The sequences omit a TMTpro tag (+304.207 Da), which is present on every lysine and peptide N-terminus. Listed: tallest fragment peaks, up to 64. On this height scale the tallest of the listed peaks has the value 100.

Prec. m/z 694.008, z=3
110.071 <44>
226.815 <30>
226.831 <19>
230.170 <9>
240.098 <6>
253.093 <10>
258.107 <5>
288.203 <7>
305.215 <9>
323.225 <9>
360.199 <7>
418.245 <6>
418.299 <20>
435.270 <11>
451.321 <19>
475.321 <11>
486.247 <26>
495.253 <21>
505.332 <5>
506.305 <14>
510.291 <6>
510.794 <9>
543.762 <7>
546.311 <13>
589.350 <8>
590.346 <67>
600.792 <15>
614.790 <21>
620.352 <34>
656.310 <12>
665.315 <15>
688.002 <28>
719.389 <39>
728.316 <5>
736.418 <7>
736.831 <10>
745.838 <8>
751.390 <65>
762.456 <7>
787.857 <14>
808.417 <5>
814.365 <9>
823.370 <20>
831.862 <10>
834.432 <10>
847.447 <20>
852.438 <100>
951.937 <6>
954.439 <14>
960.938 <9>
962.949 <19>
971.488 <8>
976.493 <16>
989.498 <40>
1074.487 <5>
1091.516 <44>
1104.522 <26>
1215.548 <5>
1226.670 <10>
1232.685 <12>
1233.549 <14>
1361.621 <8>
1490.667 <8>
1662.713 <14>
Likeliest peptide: LGDEQEDHTMNAFLR - 99%
Modifications: only the fixed ones
Calculated mass: 2079.0016 Da
Matched intensity: 77%
Bond coverage: 13 of 14
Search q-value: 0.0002
Residues whose order the peaks leave open: L14-R15
Peaks accounted for:
110.071 <44> "imm. H"
226.815 <30> "none"
226.831 <19> "none"
230.170 <9> "none"
240.098 <6> "internal EQ-H2O"
253.093 <10> "internal DH"
258.107 <5> "internal EQ"
288.203 <7> "y2"
305.215 <9> "cleaved tag"
323.225 <9> "none"
360.199 <7> "none"
418.245 <6> "y3-NH3"
418.299 <20> "b1"
435.270 <11> "y3"
451.321 <19> "none"
475.321 <11> "b2"
486.247 <26> "y8-H2O++"
495.253 <21> "y8++"
505.332 <5> "none"
506.305 <14> "y4"
510.291 <6> "none"
510.794 <9> "none"
543.762 <7> "y9-H2O++"
546.311 <13> "none"
589.350 <8> "none"
590.346 <67> "b3"
600.792 <15> "none"
614.790 <21> "b8++"
620.352 <34> "y5"
656.310 <12> "b9-H2O++"
665.315 <15> "b9++"
688.002 <28> "p-H2O+++"
719.389 <39> "b4"
728.316 <5> "none"
736.418 <7> "none"
736.831 <10> "y12-H2O++"
745.838 <8> "y12++"
751.390 <65> "y6"
762.456 <7> "none"
787.857 <14> "b11++"
808.417 <5> "none"
814.365 <9> "b12-H2O++"
823.370 <20> "b12++"
831.862 <10> "y14++"
834.432 <10> "y7-H2O"
847.447 <20> "b5"
852.438 <100> "y7"
951.937 <6> "none"
954.439 <14> "none"
960.938 <9> "none"
962.949 <19> "none"
971.488 <8> "y8-H2O"
976.493 <16> "b6"
989.498 <40> "y8"
1074.487 <5> "b7-NH3"
1091.516 <44> "b7"
1104.522 <26> "y9"
1215.548 <5> "y10-H2O"
1226.670 <10> "none"
1232.685 <12> "none"
1233.549 <14> "none"
1361.621 <8> "y11"
1490.667 <8> "y12"
1662.713 <14> "y14"

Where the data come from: The peptides come from proteins digested with trypsin. Source instrument: Orbitrap Fusion Lumos.